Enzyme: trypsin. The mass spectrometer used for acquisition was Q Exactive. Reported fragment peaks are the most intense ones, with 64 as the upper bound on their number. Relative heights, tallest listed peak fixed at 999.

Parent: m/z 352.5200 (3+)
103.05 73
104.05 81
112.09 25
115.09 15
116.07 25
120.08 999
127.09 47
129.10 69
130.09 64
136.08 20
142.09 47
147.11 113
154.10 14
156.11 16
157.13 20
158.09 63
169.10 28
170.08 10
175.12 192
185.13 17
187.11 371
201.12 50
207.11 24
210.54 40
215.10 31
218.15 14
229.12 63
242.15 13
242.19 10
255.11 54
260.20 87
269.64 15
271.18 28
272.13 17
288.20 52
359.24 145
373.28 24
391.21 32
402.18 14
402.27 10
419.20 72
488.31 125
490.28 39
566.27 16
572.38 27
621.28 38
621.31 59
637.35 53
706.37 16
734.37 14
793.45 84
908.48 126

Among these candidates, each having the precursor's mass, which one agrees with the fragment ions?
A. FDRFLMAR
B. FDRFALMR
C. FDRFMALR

Choice C, FDRFMALR.

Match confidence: 0.99
Labelled peaks: y1 175.12, y2 288.20, y3 359.24, y4 490.28, y5 637.35, y6 793.45, y7 908.48, b3 419.20, b4 566.27, y1-NH3 158.09, y2-NH3 271.18, b3-NH3 402.18, a3 391.21, internal-AL-CO 157.13, internal-AL 185.13, internal-DR 272.13, immonium M 104.05, immonium R-NH3 112.09, immonium F 120.08